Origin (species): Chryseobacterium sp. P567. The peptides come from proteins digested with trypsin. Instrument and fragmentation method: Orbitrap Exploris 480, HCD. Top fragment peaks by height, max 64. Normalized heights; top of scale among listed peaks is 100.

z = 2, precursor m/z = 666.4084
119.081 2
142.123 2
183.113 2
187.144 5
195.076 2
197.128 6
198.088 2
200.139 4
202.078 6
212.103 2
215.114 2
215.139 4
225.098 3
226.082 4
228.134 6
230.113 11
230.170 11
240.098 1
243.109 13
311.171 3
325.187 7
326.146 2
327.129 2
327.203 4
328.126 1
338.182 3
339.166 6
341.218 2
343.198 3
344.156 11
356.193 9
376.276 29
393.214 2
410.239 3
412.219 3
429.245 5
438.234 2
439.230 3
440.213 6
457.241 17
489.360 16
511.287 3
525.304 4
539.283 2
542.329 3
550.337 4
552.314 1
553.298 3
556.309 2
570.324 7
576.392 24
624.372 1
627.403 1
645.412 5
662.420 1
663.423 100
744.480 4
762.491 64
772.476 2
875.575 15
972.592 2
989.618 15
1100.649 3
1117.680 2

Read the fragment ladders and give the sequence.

The neutral mass of the precursor (m/z 666.4084, 2+) is 1330.802 Da.

y ions read from the C-terminal end; the starting point is water plus a proton (19.018):
y1 376.276: +357.258 = K(+229.16)
y2 489.360: +113.084 = L/I
y3 576.392: +87.032 = S
y4 663.423: +87.031 = S
y5 762.491: +99.068 = V
y6 875.575: +113.084 = L/I
y7 989.618: +114.043 = N
y8 1117.680: +128.062 = Q
From the final y ion to the whole peptide (MH+): 214.13 = a gap that may be L/I + T (this step gives no order)

b series, N-terminal residue first, counted from a proton (1.007):
b2 215.139: +214.132 = a gap that may be L/I + T (this step gives no order)
b3 343.198: +128.059 = Q
b4 457.241: +114.043 = N
b5 570.324: +113.083 = L/I

Result: (214.132 Da)QNLVSSLK[+229.1629], incomplete where a mass is shown. L is written for L/I.

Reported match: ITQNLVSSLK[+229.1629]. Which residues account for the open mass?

214.132 Da is IT, whose residues add up to 214.132.
Total: 1330.802 Da calculated, 1330.802 Da from the precursor.

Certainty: very strong
Fragment assignments: 376.276 = y1, 489.360 = y2, 576.392 = y3, 663.423 = y4, 762.491 = y5, 875.575 = y6, 989.618 = y7, 1117.680 = y8, 215.139 = b2, 343.198 = b3, 457.241 = b4, 570.324 = b5, 645.412 = y4-H2O, 744.480 = y5-H2O, 972.592 = y7-NH3, 1100.649 = y8-NH3, 550.337 = y8-H2O 2+, 197.128 = b2-H2O, 325.187 = b3-H2O, 439.230 = b4-H2O, 440.213 = b4-NH3, 552.314 = b5-H2O, 553.298 = b5-NH3, 187.144 = a2, 429.245 = a4, 542.329 = a5, 200.139 = int. NL-CO, 212.103 = int. TQ-H2O, 215.114 = int. QN-CO, 228.134 = int. NL, 230.113 = int. TQ, 243.109 = int. QN, 326.146 = int. TQN-H2O, 327.203 = int. NLV, 344.156 = int. TQN, 356.193 = int. QNL, 230.170 = tag ion